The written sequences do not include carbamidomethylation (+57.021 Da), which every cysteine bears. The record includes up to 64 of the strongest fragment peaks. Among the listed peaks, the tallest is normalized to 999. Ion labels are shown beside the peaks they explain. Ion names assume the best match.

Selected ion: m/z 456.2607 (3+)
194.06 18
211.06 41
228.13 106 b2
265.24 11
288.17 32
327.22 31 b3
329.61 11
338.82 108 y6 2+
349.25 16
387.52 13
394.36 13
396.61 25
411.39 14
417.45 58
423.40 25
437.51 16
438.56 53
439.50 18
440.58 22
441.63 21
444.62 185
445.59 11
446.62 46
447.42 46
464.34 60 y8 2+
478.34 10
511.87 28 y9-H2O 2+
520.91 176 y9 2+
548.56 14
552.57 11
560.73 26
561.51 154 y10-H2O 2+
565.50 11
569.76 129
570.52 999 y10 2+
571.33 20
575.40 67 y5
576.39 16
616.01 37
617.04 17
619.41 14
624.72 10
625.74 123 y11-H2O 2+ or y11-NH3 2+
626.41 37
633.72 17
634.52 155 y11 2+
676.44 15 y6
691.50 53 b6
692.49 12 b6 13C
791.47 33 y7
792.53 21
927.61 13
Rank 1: VQVIK(+8.01)DTPEHGK(+8.01), almost certain, 99%
PTMs: a heavy SILAC label on K5 and a heavy SILAC label on K12; Monoisotopic mass: 1365.7587 Da; Mass error: +1.1 ppm; Explained intensity: 66%; Bond coverage: 7 of 11; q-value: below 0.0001; Protein's organism: Staphylococcus aureus; Precursor neutral mass: 1365.760 Da

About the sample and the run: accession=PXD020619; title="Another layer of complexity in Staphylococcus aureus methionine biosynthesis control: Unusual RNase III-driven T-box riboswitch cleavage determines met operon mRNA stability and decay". The sample originates from Staphylococcus aureus subsp. aureus str. Newman. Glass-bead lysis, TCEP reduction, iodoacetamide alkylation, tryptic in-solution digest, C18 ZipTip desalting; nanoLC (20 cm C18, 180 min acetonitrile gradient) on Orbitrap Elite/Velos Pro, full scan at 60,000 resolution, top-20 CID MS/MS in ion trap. Protein digestion was performed with trypsin. Fragmentation was done with CID. Fragment m/z values are accurate only to about 0.5.